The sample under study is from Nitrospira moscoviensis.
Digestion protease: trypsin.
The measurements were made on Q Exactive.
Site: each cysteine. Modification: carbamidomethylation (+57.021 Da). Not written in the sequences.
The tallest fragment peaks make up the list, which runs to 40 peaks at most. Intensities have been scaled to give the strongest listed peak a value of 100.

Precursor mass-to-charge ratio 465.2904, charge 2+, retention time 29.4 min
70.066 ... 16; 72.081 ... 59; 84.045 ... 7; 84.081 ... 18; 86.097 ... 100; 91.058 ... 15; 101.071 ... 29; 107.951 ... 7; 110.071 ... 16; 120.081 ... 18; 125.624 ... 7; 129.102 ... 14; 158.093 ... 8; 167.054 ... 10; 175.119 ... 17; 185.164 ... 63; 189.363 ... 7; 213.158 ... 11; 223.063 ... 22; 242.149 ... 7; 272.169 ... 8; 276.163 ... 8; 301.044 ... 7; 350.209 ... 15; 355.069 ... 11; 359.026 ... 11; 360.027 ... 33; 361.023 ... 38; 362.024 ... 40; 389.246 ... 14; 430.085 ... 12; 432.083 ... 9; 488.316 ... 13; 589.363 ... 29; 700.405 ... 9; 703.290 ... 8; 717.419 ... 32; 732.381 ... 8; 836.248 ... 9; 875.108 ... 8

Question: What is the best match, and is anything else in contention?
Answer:
* VLQTVITR (high, 99%)

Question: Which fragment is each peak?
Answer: immonium L/I = 86.10, a2 = 185.16, immonium V = 72.08, y6 = 717.42, y5 = 589.36, immonium Q = 101.07, y1 = 175.12, y6-H2O 2+ = 350.21, y3 = 389.25, y4 = 488.32, b2 = 213.16, y2 = 276.16, y1-NH3 = 158.09, int LQ = 242.15, immonium Q-NH3 = 84.05

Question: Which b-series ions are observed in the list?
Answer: b2.